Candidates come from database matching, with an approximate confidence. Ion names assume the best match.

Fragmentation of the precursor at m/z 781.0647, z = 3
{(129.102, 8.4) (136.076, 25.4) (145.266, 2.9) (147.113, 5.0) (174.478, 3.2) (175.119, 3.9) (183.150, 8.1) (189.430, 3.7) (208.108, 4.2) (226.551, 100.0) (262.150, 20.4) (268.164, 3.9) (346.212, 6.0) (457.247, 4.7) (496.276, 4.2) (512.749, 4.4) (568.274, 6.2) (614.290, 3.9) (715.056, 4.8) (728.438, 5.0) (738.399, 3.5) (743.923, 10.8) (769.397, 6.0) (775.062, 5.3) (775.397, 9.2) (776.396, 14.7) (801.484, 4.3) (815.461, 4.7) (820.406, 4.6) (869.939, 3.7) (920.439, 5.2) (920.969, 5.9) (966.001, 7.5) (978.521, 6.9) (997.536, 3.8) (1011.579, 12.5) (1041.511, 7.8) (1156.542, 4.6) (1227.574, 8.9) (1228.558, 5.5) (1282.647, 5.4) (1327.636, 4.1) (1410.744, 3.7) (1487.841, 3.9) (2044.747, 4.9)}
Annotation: 175.119 y1 +R | 262.150 y2 +S | 776.396 y7 | 1041.511 y9 +QH | 1156.542 y10 +D | 1227.574 y11 +A | 614.290 y11 2+ | 820.406 y15 2+ | 869.939 y16 2+ +V | 512.749 y9-NH3 2+ | 208.108 b2-H2O | 997.536 b9-H2O | 1410.744 b13-H2O | 775.062 precursor-H2O 3+ | 775.397 precursor-NH3 3+ | 136.076 imm. Y
Proposed peptides:
1. QPLYTVEIAVADQHGTQLDSR (prob. 90%)
Theoretical neutral mass: 2340.1710 Da | Error: +0.5 ppm | Bonds covered: 8 of 20 | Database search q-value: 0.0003 | Neutral mass: 2340.172 Da | Residues whose order the peaks leave open: Q1-T5, E7-V10, Q13-H14, G15-D19

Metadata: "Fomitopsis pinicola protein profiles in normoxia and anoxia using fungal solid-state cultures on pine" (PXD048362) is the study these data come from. Taxonomy: Fomitopsis pinicola. The enzyme used for digestion was trypsin. MS used: Orbitrap Exploris 480.